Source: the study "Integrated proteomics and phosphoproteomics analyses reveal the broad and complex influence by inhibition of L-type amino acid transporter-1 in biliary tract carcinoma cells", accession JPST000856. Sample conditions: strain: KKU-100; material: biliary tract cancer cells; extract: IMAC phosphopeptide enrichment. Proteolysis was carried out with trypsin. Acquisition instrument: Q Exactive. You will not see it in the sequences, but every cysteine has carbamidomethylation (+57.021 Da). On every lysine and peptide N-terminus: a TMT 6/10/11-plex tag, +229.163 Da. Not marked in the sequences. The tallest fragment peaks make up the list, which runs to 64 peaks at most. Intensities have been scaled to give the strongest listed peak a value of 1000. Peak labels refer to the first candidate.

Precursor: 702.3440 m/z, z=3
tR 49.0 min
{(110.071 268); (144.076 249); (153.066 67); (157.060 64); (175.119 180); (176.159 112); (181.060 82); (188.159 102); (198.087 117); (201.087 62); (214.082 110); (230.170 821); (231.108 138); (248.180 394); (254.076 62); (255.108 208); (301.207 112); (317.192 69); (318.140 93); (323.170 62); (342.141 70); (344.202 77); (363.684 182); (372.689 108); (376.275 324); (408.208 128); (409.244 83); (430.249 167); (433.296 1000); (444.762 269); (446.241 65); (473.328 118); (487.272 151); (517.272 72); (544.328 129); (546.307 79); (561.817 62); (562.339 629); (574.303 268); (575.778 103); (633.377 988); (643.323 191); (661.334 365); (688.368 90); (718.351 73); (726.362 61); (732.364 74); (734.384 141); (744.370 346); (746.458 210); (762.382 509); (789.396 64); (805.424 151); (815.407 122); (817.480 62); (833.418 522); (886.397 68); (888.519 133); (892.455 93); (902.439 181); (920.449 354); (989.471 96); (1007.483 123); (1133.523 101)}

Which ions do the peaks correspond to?
y1: 376.275
y2: 433.296
y3: 562.339
y4: 633.377
y4^2: 317.192
y5: 746.458
b1: 301.207
b2: 430.249
b3: 487.272
b4: 574.303
b5: 661.334
b6: 762.382
b7: 833.418
b8: 920.449
b9: 1007.483
y3-H2O: 544.328
y15-H3PO4^2: 789.396
b5-H2O: 643.323
b6-H2O: 744.370
b7-H2O: 815.407
b8-H2O: 902.439
b9-H2O: 989.471
b11-H3PO4: 1133.523
a4: 546.307
a6: 734.384
a7: 805.424
a8: 892.455
int(AE): 201.087
intact tag: 230.170

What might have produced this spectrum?
AEGSSTASSGS(ph)QLAEGK
ID confidence: 98%